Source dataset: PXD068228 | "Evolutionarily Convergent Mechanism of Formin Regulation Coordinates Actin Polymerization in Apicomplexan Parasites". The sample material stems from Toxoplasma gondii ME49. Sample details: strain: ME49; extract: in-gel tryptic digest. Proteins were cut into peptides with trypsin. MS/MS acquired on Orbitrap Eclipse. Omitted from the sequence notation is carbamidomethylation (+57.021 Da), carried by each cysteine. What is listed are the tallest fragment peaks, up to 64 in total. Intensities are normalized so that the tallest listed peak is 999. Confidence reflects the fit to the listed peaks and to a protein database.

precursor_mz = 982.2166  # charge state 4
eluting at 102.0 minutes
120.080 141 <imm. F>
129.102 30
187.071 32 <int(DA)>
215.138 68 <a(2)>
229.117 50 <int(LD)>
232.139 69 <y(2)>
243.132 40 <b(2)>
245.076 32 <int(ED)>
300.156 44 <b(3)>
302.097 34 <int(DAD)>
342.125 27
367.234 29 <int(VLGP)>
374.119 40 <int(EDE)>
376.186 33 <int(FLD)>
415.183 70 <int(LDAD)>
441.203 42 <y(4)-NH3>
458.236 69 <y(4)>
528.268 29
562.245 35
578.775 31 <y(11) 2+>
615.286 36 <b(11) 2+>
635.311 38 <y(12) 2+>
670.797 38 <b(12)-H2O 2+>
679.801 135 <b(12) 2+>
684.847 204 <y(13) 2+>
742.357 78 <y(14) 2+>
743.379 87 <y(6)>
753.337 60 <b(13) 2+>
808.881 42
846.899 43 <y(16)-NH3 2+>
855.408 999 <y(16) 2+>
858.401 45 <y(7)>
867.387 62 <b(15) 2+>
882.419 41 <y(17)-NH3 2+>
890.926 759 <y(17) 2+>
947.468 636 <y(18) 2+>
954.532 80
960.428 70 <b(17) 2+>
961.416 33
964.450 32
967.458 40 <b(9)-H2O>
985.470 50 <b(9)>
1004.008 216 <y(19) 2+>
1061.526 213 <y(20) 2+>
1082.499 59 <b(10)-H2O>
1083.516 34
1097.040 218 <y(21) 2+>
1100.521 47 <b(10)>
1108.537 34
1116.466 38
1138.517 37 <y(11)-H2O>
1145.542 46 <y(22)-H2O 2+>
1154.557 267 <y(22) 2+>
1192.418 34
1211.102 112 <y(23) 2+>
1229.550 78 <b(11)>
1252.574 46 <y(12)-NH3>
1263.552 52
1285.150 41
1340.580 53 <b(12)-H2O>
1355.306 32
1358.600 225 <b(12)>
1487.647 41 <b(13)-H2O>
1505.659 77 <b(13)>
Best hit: ELGLEKDAEDEEFLDADLLAPEDVLGPSGDREPEGR [99%]
Mods: none; Calculated monoisotopic mass: 3924.8389 Da; Precursor error: -0.4 ppm; Intensity explained: 91%; Bonds covered: 22 of 35; Observed mass: 3924.837 Da; Residues the ladder does not order: E1-L2, L4-E9, P21-E22, G26-G29, R31-E32, P33-E34, G35-R36